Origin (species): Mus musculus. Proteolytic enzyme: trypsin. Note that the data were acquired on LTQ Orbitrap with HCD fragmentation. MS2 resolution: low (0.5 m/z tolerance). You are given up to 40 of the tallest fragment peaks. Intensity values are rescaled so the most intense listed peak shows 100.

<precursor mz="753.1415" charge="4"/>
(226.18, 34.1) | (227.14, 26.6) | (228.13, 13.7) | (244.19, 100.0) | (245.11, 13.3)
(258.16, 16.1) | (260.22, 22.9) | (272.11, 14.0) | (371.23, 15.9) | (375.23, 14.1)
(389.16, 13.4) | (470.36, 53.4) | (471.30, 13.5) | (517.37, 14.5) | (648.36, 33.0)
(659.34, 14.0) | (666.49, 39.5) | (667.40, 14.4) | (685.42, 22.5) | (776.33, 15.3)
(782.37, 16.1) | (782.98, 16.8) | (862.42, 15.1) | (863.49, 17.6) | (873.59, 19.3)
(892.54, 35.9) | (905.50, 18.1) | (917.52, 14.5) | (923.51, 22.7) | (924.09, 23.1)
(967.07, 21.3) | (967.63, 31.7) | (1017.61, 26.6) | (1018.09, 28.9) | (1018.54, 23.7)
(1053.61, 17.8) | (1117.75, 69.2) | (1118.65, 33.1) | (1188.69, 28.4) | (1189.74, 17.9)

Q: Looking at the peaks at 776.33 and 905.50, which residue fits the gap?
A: Delta = 129.17; match: glutamate (E) (residue mass 129.04).

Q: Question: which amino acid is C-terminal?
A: K = lysine.

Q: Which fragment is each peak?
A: 244.19: y2 +PK | 470.36: y4 +PE | 666.49: y6 +PV | 892.54: y8 +PE | 1188.69: y11 +APK | 923.51: y17++ | 967.07: y18++ +S | 1017.61: y19++ +T | 260.22: b2 +MK | 375.23: b3 +D | 648.36: b6 +SSV | 776.33: b7 +Q | 905.50: b8 +E | 226.18: y2-H2O | 1117.75: y10 or y21++ | 471.30: y4 isotope | 667.40: y6 isotope | 1189.74: y11 isotope

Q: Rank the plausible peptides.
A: MKDSSVQEATSTSDILKAPKPEPVPEPK (confidence 99%)

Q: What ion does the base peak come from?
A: Peak m/z 244.19 -> y2: the last 2 residues (PK), charge 1+.

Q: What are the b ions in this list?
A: b2, b3, b6, b7 and b8.

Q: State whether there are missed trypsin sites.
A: Yes: after K2 and K17 (2 in all).